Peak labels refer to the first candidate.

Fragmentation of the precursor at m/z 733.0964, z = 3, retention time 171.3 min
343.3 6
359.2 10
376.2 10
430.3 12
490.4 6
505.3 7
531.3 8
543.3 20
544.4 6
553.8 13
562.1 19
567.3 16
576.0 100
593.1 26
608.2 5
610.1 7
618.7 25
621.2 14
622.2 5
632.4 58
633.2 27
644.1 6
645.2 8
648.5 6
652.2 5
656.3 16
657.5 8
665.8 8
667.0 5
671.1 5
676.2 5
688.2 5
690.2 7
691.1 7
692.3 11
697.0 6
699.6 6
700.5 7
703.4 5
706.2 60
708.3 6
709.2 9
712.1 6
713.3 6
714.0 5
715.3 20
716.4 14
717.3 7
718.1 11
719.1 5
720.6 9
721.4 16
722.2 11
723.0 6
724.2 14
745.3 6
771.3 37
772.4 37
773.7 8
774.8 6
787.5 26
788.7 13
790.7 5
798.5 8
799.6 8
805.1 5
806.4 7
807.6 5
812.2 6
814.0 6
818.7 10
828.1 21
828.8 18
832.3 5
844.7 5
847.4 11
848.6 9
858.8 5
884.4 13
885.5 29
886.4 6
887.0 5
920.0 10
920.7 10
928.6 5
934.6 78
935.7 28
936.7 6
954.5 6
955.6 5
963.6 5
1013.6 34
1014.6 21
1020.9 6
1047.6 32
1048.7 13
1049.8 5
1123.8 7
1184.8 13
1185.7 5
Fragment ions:
m/z 359.2: y3
m/z 430.3: y4
m/z 543.3: y5
m/z 656.3: y6
m/z 787.5: y7
m/z 934.6: y8
m/z 1047.6: y9
m/z 1184.8: y10
m/z 593.1: y10(2+)
m/z 343.3: b1
m/z 531.3: b3
m/z 885.5: b6
m/z 1013.6: b7
m/z 576.0: b8(2+)
m/z 632.4: b9(2+)
m/z 706.2: b10(2+)
m/z 771.3: b11(2+)
m/z 828.1: b12(2+)
m/z 884.4: b13(2+)
m/z 920.0: b14(2+)
m/z 963.6: b15(2+)
m/z 544.4: y5 13C
m/z 657.5: y6 13C
m/z 788.7: y7 13C
m/z 886.4: b6 13C
m/z 935.7: y8 13C
m/z 1014.6: b7 13C
m/z 1048.7: y9 13C
m/z 1185.7: y10 13C
Ranked matches: {"[TMT6plex]-LTSLQLQHLFMILASPR": "99%"}
PTMs: a TMT 6/10/11-plex tag on the N-terminus
Molecular formula: C98[13C]4H170N25[15N]O25S
Monoisotopic mass: 2196.2656 Da
Intensity explained: 53%
Neutral mass: 2196.267 Da

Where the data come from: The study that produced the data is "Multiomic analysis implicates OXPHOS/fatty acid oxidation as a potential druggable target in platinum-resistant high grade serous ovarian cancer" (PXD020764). The biological material was derived from Homo sapiens. Sample conditions: material: cells; health: high grade serous ovarian cancer; extract: acetyl-lysine peptide enrichment (acetylome); multiplexed conditions: cell line pairs (platinum-sensitive and resistant), carboplatin 8 h, 24 h or vehicle, plus bridge channel. Digestion: trypsin. The fragmentation method was CID, and the measurements were made on Orbitrap Fusion. Low-resolution MS/MS; allow 0.5 m/z on fragment masses.